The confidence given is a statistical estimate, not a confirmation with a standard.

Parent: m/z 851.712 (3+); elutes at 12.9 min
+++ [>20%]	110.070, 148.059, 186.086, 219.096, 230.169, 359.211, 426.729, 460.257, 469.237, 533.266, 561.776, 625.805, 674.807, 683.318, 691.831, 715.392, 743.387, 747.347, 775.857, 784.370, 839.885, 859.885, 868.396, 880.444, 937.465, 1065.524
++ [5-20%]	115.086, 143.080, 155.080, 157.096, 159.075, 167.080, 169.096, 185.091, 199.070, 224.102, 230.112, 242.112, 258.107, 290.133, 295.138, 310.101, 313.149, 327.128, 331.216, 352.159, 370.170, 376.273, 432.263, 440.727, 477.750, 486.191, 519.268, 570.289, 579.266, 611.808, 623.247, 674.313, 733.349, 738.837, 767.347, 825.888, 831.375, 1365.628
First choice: [TMT6plex]-ETPWHGQGQDQGQGPSQESAAE
P(correct): 99%
Modified residues: a TMT 6/10/11-plex tag on the N-terminus; Theoretical neutral mass: 2552.1367 Da; Bonds covered: 16 of 21; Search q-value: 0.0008; Order taken from the database: P3-W4, P15-S19
Explained peaks:
110.070  imm. H
115.086  int. AA-CO
143.080  int. AA
148.059  y1
155.080  int. GP
157.096  int. PS-CO
159.075  int. SA
167.080  int. PS-H2O
185.091  int. PS
186.086  int. GQ
219.096  y2
224.102  int. GPS-H2O
230.112  int. SAA
230.169  cleaved tag
242.112  int. GPS
258.107  int. QE
290.133  y3
295.138  int. PSQ-H2O
313.149  int. PSQ
331.216  a1
359.211  b1
370.170  int. QGPS
432.263  a2
440.727  b5^2
460.257  b2
469.237  b6^2
533.266  b7^2
561.776  b8^2
625.805  b9^2
674.313  b10-H2O^2
674.807  b10-NH3^2
683.318  b10^2
715.392  a4
738.837  b11-NH3^2
743.387  b4
747.347  b11^2
767.347  b12-NH3^2
775.857  b12^2
831.375  b13-NH3^2
839.885  b13^2
859.885  b14-NH3^2
868.396  b14^2
880.444  b5
937.465  b6
1065.524  b7
1365.628  b10

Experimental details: The peptides result from digestion with trypsin. Acquired with HCD fragmentation.